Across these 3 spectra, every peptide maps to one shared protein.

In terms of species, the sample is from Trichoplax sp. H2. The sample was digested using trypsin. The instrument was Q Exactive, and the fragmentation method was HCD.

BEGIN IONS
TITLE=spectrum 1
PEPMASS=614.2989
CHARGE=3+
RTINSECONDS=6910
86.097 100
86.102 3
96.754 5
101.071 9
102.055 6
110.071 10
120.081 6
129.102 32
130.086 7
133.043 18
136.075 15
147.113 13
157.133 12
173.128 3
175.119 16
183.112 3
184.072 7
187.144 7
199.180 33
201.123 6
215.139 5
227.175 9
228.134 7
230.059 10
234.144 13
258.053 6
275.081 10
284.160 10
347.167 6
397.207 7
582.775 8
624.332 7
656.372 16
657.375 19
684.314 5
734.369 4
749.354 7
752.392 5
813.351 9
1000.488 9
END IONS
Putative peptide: C(cam)NVTKEEDLQNLYSK (prob. 99%)
Peak labels:
86.097 imm. L/I
101.071 imm. Q
102.055 imm. E
129.102 y1-H2O
130.086 y1-NH3
133.043 a1
136.075 imm. Y
147.113 y1
173.128 int. VT-CO
183.112 int. VT-H2O
201.123 int. VT
228.134 int. NL
234.144 y2
258.053 b2-NH3
275.081 b2
397.207 y3
624.332 y5
734.369 y12(2+)
752.392 y6

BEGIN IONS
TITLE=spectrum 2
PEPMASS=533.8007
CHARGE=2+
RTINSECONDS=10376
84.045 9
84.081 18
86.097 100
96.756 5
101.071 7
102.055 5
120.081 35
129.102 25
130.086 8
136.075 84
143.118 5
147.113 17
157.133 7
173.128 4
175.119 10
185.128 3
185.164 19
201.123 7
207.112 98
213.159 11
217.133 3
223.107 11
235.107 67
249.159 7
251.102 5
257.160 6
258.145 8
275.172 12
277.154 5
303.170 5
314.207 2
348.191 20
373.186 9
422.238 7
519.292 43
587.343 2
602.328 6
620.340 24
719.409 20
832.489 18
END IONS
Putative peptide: AYLVTPFQK (prob. 99%)
Peak labels:
84.045 imm. Q-NH3
84.081 imm. K-NH3
86.097 imm. L/I
101.071 imm. Q
120.081 imm. F
129.102 y1-H2O
130.086 y1-NH3
136.075 imm. Y
147.113 y1
173.128 int. VT-CO
185.164 int. LV-CO
201.123 int. VT
207.112 a2
213.159 int. LV
235.107 b2
249.159 int. YL-CO
257.160 y2-H2O
258.145 y2-NH3
275.172 y2
277.154 int. YL
314.207 int. LVT
348.191 b3
373.186 int. PFQ
422.238 y3
519.292 y4
602.328 y5-H2O
620.340 y5
719.409 y6
832.489 y7

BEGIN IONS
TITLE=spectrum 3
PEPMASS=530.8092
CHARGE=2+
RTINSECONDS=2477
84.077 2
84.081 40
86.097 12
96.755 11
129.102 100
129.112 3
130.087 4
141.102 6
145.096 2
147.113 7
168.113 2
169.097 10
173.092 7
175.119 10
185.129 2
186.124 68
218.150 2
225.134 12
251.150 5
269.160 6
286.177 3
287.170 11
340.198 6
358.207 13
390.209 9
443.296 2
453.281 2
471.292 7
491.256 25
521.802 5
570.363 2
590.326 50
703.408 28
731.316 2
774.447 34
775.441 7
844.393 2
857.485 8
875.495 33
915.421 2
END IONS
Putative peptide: GKTAIVTGSAR (prob. 99%)
Peak labels:
84.081 imm. K-NH3
86.097 imm. L/I
129.112 imm. R
145.096 int. TA-CO
168.113 b2-H2O
169.097 b2-NH3
173.092 int. TA
175.119 y1
185.129 int. AI
186.124 b2
269.160 b3-H2O
286.177 int. TAI
287.170 b3
340.198 b4-H2O
358.207 b4
390.209 y4
443.296 a5
453.281 b5-H2O
471.292 b5
491.256 y5
521.802 p-H2O(2+)
570.363 b6
590.326 y6
703.408 y7
774.447 y8
857.485 y9-H2O
875.495 y9

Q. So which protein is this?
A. 15-hydroxyprostaglandin dehydrogenase [NAD(+)] (TRIADDRAFT_37607, B3RVY5, Trichoplax adhaerens).

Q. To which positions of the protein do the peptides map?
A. GKTAIVTGSAR (7-17), CNVTKEEDLQNLYSK (65-79), AYLVTPFQK (237-245).

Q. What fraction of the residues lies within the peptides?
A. Out of 257 residues, 35; that is 14%.